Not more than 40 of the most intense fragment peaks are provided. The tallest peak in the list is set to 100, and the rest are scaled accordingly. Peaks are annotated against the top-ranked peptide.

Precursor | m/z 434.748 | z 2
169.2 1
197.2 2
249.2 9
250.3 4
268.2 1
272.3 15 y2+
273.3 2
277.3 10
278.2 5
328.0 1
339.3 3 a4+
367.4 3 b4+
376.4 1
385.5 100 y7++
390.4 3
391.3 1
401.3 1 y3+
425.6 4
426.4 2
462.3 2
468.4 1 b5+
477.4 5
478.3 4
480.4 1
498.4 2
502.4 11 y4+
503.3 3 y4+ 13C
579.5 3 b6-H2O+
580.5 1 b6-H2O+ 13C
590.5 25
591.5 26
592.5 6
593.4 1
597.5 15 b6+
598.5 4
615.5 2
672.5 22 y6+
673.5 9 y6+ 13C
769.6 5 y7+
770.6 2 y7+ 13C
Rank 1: VPGLTEPR
Match confidence: 99%
Other contenders: nothing close
Modifications: none
Bonds covered: 5 of 7
Taxon: Selaginella moellendorffii
Residues whose order the peaks leave open: G3-L4, P7-R8

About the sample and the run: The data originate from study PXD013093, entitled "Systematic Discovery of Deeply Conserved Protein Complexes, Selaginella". Taxonomy: Selaginella moellendorffii. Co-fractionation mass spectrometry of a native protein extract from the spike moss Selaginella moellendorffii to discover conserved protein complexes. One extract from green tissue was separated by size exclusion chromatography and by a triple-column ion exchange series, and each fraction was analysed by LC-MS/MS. Sample details: run type: fraction series; material: green tissue; extract: native protein extract, size exclusion chromatography; fraction: SEC fraction 26. Enzymatic digestion was performed using trypsin. Tandem mass spectra were obtained on Orbitrap Fusion Lumos. Fragment m/z values are accurate only to about 0.5.